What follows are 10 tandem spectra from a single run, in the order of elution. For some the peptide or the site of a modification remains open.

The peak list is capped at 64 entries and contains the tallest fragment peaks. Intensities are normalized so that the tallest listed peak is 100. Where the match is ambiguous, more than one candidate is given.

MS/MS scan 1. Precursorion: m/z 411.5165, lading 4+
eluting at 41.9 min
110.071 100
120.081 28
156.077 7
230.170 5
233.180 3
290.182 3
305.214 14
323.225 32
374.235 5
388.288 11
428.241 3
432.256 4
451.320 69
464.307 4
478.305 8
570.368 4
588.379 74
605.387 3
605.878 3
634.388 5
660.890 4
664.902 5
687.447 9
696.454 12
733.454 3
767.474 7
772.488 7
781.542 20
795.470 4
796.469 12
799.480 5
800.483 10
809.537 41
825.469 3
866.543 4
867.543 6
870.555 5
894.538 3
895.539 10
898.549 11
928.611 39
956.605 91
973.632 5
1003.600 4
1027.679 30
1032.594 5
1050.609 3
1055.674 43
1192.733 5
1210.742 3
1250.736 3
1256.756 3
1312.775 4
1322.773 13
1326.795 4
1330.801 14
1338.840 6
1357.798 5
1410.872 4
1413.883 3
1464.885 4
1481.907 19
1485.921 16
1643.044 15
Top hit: no confident match

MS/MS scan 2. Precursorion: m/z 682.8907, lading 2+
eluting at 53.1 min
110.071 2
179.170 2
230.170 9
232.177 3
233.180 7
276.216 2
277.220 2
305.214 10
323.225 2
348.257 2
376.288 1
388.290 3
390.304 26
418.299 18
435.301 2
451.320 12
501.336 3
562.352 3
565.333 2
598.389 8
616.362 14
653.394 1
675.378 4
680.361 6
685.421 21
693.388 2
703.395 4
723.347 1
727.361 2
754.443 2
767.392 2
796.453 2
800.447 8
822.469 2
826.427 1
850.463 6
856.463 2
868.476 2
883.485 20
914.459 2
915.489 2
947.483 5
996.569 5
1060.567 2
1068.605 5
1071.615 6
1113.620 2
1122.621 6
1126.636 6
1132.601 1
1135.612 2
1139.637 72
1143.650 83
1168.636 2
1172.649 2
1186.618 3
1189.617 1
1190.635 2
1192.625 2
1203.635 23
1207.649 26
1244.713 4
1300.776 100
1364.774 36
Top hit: none found

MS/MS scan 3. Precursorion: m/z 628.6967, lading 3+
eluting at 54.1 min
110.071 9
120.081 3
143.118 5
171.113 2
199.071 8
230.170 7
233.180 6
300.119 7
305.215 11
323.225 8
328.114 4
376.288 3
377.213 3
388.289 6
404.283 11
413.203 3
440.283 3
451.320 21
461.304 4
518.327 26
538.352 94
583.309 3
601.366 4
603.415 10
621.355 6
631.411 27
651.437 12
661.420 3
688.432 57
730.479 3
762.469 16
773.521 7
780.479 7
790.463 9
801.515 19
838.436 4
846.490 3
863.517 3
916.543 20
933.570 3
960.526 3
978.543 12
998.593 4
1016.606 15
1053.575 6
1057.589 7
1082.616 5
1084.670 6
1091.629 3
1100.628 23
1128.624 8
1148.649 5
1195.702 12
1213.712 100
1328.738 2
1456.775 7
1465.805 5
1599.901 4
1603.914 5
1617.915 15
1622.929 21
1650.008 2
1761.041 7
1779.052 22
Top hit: unassigned

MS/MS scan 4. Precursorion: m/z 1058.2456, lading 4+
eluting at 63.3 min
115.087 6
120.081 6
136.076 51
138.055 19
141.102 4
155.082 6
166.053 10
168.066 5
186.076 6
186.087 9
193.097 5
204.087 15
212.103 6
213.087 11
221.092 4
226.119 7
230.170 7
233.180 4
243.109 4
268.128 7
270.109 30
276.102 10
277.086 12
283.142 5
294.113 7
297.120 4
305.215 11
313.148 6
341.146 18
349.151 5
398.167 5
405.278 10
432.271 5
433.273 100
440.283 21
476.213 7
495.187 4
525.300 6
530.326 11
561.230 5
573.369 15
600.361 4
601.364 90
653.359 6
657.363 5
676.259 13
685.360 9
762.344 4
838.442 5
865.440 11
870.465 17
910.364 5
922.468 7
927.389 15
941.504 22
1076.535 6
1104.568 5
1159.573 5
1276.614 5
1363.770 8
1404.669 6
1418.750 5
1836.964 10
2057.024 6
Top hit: unidentified

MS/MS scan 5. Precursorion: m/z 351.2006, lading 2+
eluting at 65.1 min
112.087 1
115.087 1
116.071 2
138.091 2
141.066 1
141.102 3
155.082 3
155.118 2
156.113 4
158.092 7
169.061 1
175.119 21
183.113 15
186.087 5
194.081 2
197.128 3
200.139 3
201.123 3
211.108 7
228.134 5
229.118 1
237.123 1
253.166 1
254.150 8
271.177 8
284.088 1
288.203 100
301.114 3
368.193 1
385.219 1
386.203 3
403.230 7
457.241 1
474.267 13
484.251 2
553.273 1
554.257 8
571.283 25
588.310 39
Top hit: none found

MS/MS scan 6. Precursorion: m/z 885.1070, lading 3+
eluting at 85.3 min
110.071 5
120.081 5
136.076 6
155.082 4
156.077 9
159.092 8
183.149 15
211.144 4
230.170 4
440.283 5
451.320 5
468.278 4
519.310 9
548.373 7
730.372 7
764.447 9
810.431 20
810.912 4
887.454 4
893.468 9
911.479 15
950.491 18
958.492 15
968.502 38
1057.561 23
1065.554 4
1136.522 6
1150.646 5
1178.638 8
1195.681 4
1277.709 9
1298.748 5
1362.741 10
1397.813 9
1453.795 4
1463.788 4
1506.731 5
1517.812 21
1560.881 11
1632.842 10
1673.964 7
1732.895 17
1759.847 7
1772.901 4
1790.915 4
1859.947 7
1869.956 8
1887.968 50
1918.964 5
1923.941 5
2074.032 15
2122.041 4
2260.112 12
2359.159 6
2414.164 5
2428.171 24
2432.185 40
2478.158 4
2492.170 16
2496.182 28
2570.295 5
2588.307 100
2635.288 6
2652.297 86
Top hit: unidentified

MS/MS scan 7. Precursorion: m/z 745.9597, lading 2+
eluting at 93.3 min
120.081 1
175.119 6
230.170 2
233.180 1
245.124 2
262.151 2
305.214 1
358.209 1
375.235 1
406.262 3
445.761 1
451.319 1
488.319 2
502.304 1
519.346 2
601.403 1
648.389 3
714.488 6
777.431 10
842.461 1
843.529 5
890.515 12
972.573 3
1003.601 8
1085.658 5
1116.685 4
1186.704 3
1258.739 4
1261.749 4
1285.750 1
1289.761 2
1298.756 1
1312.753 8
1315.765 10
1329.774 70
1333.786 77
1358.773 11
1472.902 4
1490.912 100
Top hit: unassigned

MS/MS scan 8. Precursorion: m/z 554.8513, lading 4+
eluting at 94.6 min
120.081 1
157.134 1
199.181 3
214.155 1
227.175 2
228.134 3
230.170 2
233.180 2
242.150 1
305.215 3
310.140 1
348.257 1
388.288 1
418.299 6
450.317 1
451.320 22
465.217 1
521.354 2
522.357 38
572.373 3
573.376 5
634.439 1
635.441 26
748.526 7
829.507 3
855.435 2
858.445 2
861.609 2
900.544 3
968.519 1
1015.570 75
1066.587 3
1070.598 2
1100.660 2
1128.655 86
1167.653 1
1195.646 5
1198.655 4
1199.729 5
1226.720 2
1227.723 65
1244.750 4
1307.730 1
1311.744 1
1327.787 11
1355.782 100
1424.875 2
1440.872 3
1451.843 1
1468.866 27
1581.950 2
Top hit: none found

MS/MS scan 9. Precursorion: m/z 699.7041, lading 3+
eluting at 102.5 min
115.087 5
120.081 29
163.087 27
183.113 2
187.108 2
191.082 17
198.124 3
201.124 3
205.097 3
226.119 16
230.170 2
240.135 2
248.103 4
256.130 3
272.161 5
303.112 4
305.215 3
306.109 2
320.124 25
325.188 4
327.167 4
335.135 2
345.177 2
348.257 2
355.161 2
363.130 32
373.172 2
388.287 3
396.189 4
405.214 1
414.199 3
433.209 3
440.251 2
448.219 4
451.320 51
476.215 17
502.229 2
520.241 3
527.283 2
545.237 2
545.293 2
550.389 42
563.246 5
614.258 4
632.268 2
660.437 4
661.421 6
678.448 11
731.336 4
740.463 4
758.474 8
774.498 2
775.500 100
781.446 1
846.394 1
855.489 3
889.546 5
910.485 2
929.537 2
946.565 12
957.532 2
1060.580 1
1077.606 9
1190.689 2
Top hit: no reliable match

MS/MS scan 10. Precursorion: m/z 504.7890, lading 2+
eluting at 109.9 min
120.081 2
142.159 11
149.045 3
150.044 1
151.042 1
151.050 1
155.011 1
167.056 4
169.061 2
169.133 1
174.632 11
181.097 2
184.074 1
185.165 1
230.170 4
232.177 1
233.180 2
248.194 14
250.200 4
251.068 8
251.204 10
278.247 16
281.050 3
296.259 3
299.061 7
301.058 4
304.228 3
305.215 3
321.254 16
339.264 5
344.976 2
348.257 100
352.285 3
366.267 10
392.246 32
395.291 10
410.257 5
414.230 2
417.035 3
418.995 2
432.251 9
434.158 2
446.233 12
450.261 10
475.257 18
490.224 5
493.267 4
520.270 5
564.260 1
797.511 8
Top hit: no reliable match

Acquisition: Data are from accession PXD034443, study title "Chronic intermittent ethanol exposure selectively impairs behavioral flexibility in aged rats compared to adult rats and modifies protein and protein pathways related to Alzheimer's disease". Species: Rattus norvegicus. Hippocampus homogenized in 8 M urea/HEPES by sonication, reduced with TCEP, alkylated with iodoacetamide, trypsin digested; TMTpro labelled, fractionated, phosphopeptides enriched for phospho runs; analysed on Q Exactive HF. Experimental condition: material: hippocampus; time: aged (70 weeks old at start); tmt mix: ethanol gavage and water gavage rats; fraction: 7. For digestion, trypsin was used. Measurements were performed with Q Exactive HF as the instrument.